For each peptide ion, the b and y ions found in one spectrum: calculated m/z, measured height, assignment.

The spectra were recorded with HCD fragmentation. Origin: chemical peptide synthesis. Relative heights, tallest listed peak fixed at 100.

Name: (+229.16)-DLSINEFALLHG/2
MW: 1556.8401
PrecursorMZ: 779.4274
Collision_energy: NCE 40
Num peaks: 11
213.10 100 y2
326.18 8 y3
345.20 25 b1
458.28 23 b2
545.31 48 b3
658.40 39 b4
772.44 44 b5
901.48 89 b6
1048.55 36 b7
1119.59 32 b8
1232.67 6 b9

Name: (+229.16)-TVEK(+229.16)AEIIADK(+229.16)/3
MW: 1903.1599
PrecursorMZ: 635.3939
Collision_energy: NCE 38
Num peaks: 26
331.22 21 b1
376.28 79 y1
430.29 11 b2
458.80 14 b4 2+
491.30 18 y2
494.32 16 b5 2+
558.84 100 b6 2+
559.33 62 b3
562.34 44 y3
615.38 53 b7 2+
671.92 31 b8 2+
673.43 13 y8 2+
675.42 33 y4
707.44 12 b9 2+
737.95 10 y9 2+
764.95 31 b10 2+
787.48 14 y10 2+
788.51 19 y5
916.59 2 b4
917.55 8 y6
987.62 1 b5
988.59 8 y7
1116.67 5 b6
1229.75 3 b7
1342.83 2 b8
1413.87 1 b9

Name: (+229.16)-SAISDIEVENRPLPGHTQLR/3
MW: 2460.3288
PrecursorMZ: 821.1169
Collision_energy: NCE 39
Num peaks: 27
175.12 57 y1
288.20 8 y2
317.20 24 b1
388.24 38 b2
404.72 14 y7 2+
416.26 5 y3
501.32 24 b3
517.31 8 y4
588.36 11 b4
644.87 35 y11 2+
703.38 100 b5
709.39 5 y12 2+
711.39 5 y6
722.39 11 b11 2+
758.92 19 y13 2+
808.44 43 y7
816.47 24 b6
827.45 11 b13 2+
879.98 38 y15 2+
904.49 22 b15 2+
945.51 46 b7
973.02 5 b16 2+
1018.58 70 y9
1073.07 11 y19 2+
1087.57 5 b18 2+
1144.12 8 b19 2+
1173.62 8 b9

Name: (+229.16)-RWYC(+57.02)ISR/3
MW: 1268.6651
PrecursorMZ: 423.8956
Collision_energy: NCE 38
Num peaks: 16
175.12 74 y1
193.64 25 b1 2+
262.15 59 y2
268.14 2 y4 2+
286.68 7 b2 2+
368.21 13 b3 2+
375.24 68 y3
386.27 20 b1
448.23 50 b4 2+
504.77 9 b5 2+
535.27 100 y4
548.28 18 b6 2+
698.33 35 y5
735.41 5 b3
884.41 19 y6
895.44 3 b4